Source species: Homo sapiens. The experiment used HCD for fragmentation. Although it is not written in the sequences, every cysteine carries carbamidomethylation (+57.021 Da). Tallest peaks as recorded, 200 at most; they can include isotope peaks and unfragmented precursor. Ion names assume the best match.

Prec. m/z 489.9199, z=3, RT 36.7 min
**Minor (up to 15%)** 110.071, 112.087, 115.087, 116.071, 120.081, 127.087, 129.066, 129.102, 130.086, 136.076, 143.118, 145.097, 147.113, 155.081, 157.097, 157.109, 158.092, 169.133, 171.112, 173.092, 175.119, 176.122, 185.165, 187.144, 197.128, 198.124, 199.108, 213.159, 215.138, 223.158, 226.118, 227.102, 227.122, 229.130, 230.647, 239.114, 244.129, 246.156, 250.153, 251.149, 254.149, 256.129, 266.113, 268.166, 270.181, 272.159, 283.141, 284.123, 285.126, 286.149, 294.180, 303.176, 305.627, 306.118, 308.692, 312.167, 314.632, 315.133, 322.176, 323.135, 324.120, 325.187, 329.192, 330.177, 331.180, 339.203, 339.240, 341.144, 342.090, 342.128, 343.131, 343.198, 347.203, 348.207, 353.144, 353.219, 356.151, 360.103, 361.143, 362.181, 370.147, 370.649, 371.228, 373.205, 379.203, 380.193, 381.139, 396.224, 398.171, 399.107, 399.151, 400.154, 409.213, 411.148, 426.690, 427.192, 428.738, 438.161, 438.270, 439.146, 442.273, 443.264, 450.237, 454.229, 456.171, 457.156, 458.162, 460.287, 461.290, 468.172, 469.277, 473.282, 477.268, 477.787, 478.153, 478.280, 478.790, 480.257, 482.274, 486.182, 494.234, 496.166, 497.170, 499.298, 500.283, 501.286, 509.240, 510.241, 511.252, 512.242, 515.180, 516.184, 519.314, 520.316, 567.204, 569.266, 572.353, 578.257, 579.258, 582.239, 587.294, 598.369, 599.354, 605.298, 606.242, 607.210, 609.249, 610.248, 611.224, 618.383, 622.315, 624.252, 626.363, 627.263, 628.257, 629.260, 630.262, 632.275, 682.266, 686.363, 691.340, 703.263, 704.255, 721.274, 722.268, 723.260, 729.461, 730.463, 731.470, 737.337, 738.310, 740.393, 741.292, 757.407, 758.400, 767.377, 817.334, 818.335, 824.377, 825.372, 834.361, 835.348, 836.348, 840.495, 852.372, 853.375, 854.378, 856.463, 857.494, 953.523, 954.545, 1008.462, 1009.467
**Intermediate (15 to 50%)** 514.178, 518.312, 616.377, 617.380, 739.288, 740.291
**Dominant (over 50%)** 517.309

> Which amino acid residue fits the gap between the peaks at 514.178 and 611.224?
The match is proline (P): gap 97.046, residue mass 97.053.

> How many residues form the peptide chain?
The peptide is 14 residues long.

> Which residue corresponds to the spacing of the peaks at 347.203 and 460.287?
Observed 113.084, residue mass 113.084, matched to leucine or isoleucine (L/I).

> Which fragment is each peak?
175.119 -> y1+ +R | 246.156 -> y2+ +A | 347.203 -> y3+ +T | 460.287 -> y4+ +I | 230.647 -> y4++ | 517.309 -> y5+ +G | 616.377 -> y6+ +V | 308.692 -> y6++ | 729.461 -> y7+ +L | 477.787 -> y9++ +PQ | 155.081 -> b2+ +GP | 284.123 -> b3+ +E | 399.151 -> b4+ +D | 514.178 -> b5+ +D | 611.224 -> b6+ +P | 739.288 -> b7+ +Q | 852.372 -> b8+ +L | 1008.462 -> b10+ +VG | 157.109 -> y1-H2O+ | 158.092 -> y1-NH3+ | 229.130 -> y2-NH3+ | 329.192 -> y3-H2O+ | 330.177 -> y3-NH3+ | 442.273 -> y4-H2O+ | 443.264 -> y4-NH3+ | 499.298 -> y5-H2O+ | 500.283 -> y5-NH3+ | 250.153 -> y5-H2O++ | 598.369 -> y6-H2O+ | 599.354 -> y6-NH3+ | 840.495 -> y8-NH3+ | 469.277 -> y9-NH3++ | 266.113 -> b3-H2O+ | 381.139 -> b4-H2O+ | 496.166 -> b5-H2O+ | 721.274 -> b7-H2O+ | 722.268 -> b7-NH3+ | 834.361 -> b8-H2O+ | 835.348 -> b8-NH3+ | 127.087 -> a2+ | 256.129 -> a3+ | 486.182 -> a5+ | 824.377 -> a8+ | 129.102 -> internal VG-CO | 143.118 -> internal GI-CO | 145.097 -> internal TA-CO | 157.097 -> internal VG | 171.112 -> internal GI | 173.092 -> internal TA | 185.165 -> internal LV-CO | 187.144 -> internal IT-CO | 197.128 -> internal IT-H2O | 198.124 -> internal PQ-CO | 199.108 -> internal PE-CO | 213.159 -> internal LV | 215.138 -> internal IT | 226.118 -> internal PQ | 227.102 -> internal PE | 254.149 -> internal GIT-H2O | 270.181 -> internal LVG | 272.159 -> internal GIT | 324.120 -> internal PED-H2O | 339.203 -> internal PQL | 341.144 -> internal DPQ | 342.090 -> internal EDD-H2O | 342.128 -> internal PED | 343.198 -> internal GITA | 360.103 -> internal EDD | 371.228 -> internal VGIT | 438.270 -> internal PQLV | 454.229 -> internal DPQL | 456.171 -> internal DDPQ | 457.156 -> internal PEDD | 682.266 -> internal PEDDPQ | 112.087 -> immonium R-NH3 | 176.122 -> y1+ isotope | 227.122 -> internal PQ isotope | 285.126 -> b3+ isotope | 331.180 -> y3-NH3+ isotope | 343.131 -> internal PED isotope | 348.207 -> y3+ isotope | 400.154 -> b4+ isotope | 458.162 -> internal PEDD isotope | 461.290 -> y4+ isotope | 497.170 -> b5-H2O+ isotope | 501.286 -> y5-NH3+ isotope | 515.180 -> b5+ isotope | 516.184 -> b5+ 2nd isotope | 518.312 -> y5+ isotope | 519.314 -> y5+ 2nd isotope | 520.316 -> y5+ 3rd isotope | 617.380 -> y6+ isotope | 618.383 -> y6+ 2nd isotope | 730.463 -> y7+ isotope | 731.470 -> y7+ 2nd isotope | 740.291 -> b7+ isotope | 741.292 -> b7+ 2nd isotope | 836.348 -> b8-NH3+ isotope | 853.375 -> b8+ isotope | 854.378 -> b8+ 2nd isotope | 1009.467 -> b10+ isotope

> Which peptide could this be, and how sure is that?
GPEDDPQLVGITAR
Assignment confidence: almost certain
Could also be: -

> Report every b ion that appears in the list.
b2, b3, b4, b5, b6, b7, b8 and b10.

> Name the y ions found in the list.
y1, y2, y3, y4, y5, y6, y7 and y9.